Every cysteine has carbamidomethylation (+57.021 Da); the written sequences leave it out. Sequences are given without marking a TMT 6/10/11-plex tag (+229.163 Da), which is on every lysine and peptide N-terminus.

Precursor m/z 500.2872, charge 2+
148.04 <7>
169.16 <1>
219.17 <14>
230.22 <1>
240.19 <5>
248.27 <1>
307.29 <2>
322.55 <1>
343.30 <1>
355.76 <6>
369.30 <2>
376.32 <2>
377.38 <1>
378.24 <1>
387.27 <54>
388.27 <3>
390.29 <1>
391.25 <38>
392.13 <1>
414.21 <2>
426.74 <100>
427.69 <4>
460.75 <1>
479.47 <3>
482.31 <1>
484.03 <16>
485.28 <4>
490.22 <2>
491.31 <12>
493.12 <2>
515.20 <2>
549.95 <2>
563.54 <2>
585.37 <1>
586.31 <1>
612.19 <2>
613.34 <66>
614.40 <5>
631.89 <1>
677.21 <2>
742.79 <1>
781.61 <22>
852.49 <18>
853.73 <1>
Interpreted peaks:
mz,ion
148.04,y_1
219.17,y_2
387.27,y_4
485.28,b_3
613.34,b_4
781.61,b_6
852.49,b_7
369.30,y_4-H2O
491.31,precursor-H2O++
388.27,y_4 13C
614.40,b_4 13C
Proposed peptide: LAAQPAAE (confidence 99%)
Mods: only the fixed ones
Matched intensity: 50%
Source protein: Proteasome subunit alpha type (PAPYR_3593, A0ABQ8US79)
Position in protein: 239-246

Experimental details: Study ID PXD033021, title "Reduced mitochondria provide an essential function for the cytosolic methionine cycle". Sample source (organism): Paratrimastix pyriformis. The sample: material: cells; tmt channels: differential centrifugation subcellular fractions (LOPIT). The sample was digested using trypsin. MS instrument: Orbitrap Fusion | fragmentation: CID. Fragment tolerance: 0.5 m/z.